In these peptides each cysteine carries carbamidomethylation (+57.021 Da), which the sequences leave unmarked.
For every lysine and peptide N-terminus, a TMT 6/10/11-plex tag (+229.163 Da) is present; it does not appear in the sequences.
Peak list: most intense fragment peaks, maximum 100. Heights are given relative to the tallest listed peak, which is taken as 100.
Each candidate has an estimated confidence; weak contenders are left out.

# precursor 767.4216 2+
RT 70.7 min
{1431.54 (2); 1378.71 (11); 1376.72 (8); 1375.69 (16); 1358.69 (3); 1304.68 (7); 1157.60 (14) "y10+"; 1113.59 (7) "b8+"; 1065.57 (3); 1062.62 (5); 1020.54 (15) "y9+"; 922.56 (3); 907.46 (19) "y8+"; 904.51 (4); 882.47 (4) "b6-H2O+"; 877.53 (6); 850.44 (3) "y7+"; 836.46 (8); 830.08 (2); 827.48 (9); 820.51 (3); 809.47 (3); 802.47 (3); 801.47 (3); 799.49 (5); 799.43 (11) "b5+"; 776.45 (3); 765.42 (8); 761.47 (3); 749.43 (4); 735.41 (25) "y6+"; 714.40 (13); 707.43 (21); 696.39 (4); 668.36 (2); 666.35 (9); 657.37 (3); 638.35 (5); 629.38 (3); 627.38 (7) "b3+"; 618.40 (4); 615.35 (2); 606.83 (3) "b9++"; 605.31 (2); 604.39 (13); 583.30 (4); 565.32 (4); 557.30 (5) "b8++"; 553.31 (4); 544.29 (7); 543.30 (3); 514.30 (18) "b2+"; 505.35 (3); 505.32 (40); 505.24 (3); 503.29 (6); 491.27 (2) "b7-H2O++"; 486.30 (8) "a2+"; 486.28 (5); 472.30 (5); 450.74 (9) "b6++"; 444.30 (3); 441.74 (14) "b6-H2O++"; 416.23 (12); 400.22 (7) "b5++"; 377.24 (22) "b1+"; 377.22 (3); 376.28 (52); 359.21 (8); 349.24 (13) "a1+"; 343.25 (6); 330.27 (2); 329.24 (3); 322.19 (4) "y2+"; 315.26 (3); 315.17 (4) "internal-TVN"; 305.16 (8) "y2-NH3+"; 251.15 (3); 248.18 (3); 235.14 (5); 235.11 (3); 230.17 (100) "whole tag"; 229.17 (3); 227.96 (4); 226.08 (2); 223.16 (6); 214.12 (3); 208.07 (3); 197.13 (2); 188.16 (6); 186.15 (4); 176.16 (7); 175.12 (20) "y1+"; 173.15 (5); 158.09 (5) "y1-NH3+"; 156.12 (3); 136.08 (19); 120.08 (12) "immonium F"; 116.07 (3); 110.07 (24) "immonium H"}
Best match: FHLGDTVNVFR [very high, 99%]
Error: -1.0 ppm
Matched intensity: 45%
Bonds covered: 9 of 10
Organism: Drosophila melanogaster
Neutral mass: 1532.829 Da
Order not shown by the fragments: V7-N8

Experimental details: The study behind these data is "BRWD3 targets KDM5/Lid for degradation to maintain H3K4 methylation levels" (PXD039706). The sample analysed here came from Drosophila melanogaster. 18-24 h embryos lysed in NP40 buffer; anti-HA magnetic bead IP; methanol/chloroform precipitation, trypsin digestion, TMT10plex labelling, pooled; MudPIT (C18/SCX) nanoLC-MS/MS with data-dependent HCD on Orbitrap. Recorded for this sample: material: embryos; time: 18-24 h after egg laying; extract: anti-HA immunoprecipitation; mixed conditions: BRWD3-HA IP and Oregon-R control IP, 3 replicates each. Proteins were digested with trypsin. Recorded with HCD fragmentation (instrument: Orbitrap Fusion).